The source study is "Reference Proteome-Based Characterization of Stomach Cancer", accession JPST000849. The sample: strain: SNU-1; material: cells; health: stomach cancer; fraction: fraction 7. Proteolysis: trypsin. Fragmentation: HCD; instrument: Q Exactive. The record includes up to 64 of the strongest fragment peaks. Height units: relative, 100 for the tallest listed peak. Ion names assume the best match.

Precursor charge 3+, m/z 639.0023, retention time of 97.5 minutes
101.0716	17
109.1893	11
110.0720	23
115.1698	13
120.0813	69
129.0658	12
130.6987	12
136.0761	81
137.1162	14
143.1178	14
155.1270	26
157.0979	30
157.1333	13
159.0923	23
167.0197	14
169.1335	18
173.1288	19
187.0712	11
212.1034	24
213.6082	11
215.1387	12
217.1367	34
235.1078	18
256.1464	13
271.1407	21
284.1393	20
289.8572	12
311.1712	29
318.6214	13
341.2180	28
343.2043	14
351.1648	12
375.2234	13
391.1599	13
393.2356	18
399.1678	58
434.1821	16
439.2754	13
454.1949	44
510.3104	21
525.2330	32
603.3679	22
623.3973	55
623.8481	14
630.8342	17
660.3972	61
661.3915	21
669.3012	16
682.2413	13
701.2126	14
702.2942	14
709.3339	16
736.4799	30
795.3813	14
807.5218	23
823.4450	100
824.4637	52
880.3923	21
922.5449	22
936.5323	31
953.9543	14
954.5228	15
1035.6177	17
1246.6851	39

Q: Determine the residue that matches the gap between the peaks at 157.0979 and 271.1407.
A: A residue mass of 114.0429, that of asparagine (N), matches the observed gap of 114.0428.

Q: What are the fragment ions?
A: 155.1270 = y(1)+; 393.2356 = y(3)+; 603.3679 = y(5)+; 660.3972 = y(6)+; 823.4450 = y(7)+; 936.5323 = y(8)+; 1035.6177 = y(9)+; 1246.6851 = y(11)+; 623.8481 = y(11)++; 157.0979 = b(2)+; 271.1407 = b(3)+; 669.3012 = b(6)+; 880.3923 = b(8)+; 137.1162 = y(1)-H2O+; 375.2234 = y(3)-H2O+; 351.1648 = b(4)-NH3+; 311.1712 = internal-PNV; 399.1678 = internal-PWD; 709.3339 = internal-PWDPNV; 110.0720 = immonium H; 136.0761 = immonium Y; 159.0923 = immonium W

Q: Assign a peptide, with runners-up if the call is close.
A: VGNPWDPNVLYGPLHTK(+8)
Estimated confidence: 0.99

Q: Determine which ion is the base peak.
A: That peak, m/z 823.4450, is y(7)+: the last 7 residues (YGPLHTK), charge 1+.

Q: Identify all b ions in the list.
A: b2, b3, b6 and b8.